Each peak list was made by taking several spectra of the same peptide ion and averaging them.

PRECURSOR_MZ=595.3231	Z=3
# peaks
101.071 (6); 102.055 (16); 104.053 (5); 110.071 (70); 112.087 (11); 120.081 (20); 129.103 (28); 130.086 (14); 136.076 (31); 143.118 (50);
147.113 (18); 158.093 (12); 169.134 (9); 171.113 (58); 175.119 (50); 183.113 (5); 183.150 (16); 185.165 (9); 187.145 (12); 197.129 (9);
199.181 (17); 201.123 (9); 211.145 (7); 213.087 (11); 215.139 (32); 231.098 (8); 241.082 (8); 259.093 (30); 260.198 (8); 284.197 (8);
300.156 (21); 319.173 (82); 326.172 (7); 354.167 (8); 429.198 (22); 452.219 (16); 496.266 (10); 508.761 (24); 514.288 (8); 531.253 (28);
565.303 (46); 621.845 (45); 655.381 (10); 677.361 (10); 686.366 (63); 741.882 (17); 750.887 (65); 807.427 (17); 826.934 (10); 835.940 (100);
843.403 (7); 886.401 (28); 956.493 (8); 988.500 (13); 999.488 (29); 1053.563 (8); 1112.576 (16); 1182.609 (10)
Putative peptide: IGLEEIILSERPDGSR
Posterior probability: 99%
Modified residues: none; Chemical formula: C76H130N22O27; Cleavages seen: 11 of 15; Protein match: Uncharacterized protein YuaY (yuaY, Q9JMR6); Residues: 175-190; Stretches of unproven order: S9-R11, P12-D13, G14-S15
Labelled peaks:
175.119,y1
319.173,y3
531.253,y5
452.219,y8^2
508.761,y9^2
565.303,y10^2
621.845,y11^2
686.366,y12^2
750.887,y13^2
807.427,y14^2
835.940,y15^2
171.113,b2
284.197,b3
158.093,y1-NH3
886.401,y8-NH3
999.488,y9-NH3
1112.576,y10-NH3
677.361,y12-H2O^2
741.882,y13-H2O^2
826.934,y15-H2O^2
143.118,a2
183.113,int LS-H2O
201.123,int LS
213.087,int PD
231.098,int EE-CO
241.082,int EE-H2O
259.093,int EE
300.156,int GLE
429.198,int GLEE
102.055,imm. E
112.087,imm. R-NH3

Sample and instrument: The sample originates from Escherichia coli. MS/MS fragmentation: HCD.